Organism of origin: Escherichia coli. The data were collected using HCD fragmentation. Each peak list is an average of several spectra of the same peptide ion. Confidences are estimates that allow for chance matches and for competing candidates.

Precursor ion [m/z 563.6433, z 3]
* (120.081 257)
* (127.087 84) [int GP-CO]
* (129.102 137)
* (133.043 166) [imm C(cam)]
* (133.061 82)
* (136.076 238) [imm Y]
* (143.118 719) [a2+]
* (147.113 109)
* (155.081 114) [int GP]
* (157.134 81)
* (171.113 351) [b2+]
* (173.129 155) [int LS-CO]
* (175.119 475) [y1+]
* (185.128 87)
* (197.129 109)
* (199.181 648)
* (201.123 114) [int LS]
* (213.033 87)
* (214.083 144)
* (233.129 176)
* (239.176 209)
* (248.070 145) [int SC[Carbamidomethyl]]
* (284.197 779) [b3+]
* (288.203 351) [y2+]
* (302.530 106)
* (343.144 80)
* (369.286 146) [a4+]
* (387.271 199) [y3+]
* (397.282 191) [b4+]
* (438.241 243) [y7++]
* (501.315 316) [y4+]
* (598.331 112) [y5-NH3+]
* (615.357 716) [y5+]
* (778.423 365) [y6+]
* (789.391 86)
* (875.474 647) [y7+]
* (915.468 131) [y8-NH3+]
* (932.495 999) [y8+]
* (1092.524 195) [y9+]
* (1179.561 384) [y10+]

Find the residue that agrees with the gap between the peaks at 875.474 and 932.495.
The gap amounts to 57.021; the matching residue is glycine (G) at residue mass 57.021.

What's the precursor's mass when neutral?
Multiplying (m/z − 1.00728) by 3 gives a neutral mass of 1687.908 Da.

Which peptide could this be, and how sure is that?
GLILLSC[Carbamidomethyl]GPYNNVLR
Estimated probability: 99%

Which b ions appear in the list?
b2, b3 and b4.